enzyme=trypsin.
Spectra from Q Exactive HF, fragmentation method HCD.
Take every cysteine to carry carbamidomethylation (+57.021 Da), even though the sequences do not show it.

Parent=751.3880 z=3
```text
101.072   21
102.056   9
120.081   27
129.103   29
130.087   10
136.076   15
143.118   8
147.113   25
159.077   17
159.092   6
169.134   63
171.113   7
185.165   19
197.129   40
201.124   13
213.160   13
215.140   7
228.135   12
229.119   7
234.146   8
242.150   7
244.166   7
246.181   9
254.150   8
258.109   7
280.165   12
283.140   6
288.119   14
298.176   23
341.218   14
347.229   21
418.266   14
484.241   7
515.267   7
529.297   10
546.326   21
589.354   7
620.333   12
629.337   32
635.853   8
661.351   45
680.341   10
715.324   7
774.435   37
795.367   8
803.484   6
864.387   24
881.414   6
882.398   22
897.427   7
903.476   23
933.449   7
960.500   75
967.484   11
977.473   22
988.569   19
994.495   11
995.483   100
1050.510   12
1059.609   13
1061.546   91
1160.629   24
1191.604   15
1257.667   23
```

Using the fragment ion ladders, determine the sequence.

In neutral form, the 3+ precursor at m/z 751.3880 has a mass of 2251.142 Da.

Stepping through the y ions from the C-terminus, beginning from water plus a proton (19.018):
y1 147.113: +128.095 = K
y2 246.181: +99.068 = V
y3 347.229: +101.048 = T
y4 418.266: +71.037 = A
y5 546.326: +128.060 = Q
y6 661.351: +115.025 = D
y7 774.435: +113.084 = L/I
y8 903.476: +129.041 = E
y9 960.500: +57.024 = G
y10 1061.546: +101.046 = T
y12 1257.667: +196.121 = a gap (could be P + V, in either order)
Subtracting the last y ion from MH+: 994.48 = a stretch of undetermined residues

b series | from N-terminus | start H+ (1.007):
b 680.341: +679.334 = a stretch of undetermined residues
b 795.367: +115.026 = possibly D
b 882.398: +87.031 = S
b 995.483: +113.085 = L/I
b 1191.604: +196.121 = a gap (could be P + V, in either order)

Combined: [gap 679.334][gap 115.026]SL[gap 196.121]TGELDQATVK. These steps give only the mass of each gap. Mass does not tell L from I, so L stands for either.

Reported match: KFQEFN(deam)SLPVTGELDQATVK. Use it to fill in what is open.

KFQEF weighs 679.333, for the gap of 679.334.
N(deam) weighs 115.027, for the gap of 115.026.
PV weighs 196.121, for the gap of 196.121.
The whole peptide comes to 2251.137 Da, against 2251.142 measured.

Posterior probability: 98%
Ion assignments: 101.07 (imm(Q)) | 102.06 (imm(E)) | 120.08 (imm(F)) | 129.10 (y1-H2O) | 130.09 (y1-NH3) | 147.11 (y1) | 159.08 (int(TG)) | 169.13 (int(PV-CO)) | 197.13 (int(PV)) | 201.12 (y4-NH3^2) | 229.12 (int(LD)) | 246.18 (y2) | 258.11 (int(QE)) | 280.17 (int(SLP-H2O)) | 288.12 (int(TGE)) | 298.18 (int(SLP)) | 347.23 (y3) | 418.27 (y4) | 484.24 (int(PVTGE)) | 529.30 (y5-NH3) | 546.33 (y5) | 620.33 (y12-H2O^2) | 629.34 (y12^2) | 661.35 (y6) | 680.34 (b5) | 774.44 (y7) | 795.37 (b6) | 864.39 (b7-H2O) | 882.40 (b7) | 903.48 (y8) | 960.50 (y9) | 967.48 (a8) | 977.47 (b8-H2O) | 995.48 (b8) | 1061.55 (y10) | 1191.60 (b10) | 1257.67 (y12)